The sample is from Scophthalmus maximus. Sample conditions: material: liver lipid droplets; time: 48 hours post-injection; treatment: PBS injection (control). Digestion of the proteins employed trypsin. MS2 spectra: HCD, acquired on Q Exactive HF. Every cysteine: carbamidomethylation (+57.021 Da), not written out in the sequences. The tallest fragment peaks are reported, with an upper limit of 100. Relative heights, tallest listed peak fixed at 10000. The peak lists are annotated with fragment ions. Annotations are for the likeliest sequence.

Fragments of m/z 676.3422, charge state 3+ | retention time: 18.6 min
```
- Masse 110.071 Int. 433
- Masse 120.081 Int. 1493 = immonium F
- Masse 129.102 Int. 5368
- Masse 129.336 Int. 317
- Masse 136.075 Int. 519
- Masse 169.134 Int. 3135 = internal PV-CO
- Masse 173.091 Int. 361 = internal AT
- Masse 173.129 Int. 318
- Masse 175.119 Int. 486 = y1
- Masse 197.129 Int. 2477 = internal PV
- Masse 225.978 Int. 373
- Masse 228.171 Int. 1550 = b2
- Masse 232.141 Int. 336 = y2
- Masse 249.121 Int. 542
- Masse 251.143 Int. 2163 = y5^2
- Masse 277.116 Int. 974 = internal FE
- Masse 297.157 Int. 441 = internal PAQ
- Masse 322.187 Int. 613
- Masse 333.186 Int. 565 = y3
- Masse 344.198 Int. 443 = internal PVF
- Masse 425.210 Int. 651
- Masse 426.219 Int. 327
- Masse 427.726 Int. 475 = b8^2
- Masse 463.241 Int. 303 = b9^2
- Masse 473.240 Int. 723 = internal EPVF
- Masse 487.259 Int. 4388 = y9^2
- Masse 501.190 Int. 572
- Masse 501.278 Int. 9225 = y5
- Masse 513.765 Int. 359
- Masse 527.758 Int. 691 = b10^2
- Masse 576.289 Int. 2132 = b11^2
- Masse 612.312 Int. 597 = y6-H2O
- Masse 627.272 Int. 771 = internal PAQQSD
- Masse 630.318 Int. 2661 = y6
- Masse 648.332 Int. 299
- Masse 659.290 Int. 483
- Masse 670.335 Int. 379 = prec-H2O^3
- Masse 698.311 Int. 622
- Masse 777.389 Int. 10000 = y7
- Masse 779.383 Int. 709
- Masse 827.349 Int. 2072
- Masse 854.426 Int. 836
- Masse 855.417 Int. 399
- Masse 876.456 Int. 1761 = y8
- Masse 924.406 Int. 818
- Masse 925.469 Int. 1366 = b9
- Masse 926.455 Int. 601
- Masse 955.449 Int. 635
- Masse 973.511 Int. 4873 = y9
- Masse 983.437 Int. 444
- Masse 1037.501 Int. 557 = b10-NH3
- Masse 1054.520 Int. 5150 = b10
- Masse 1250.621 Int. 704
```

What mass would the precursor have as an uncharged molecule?
Neutral mass = 3 × (m/z − 1.00728) = 2026.005 Da.

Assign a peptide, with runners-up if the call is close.
- VKPAQQSDAEPVFEPATGR (confidence 0.99)

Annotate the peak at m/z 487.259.
The ion y9^2 accounts for m/z 487.259: the last 9 residues (PVFEPATGR), charge 2+.

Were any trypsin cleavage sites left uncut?
No.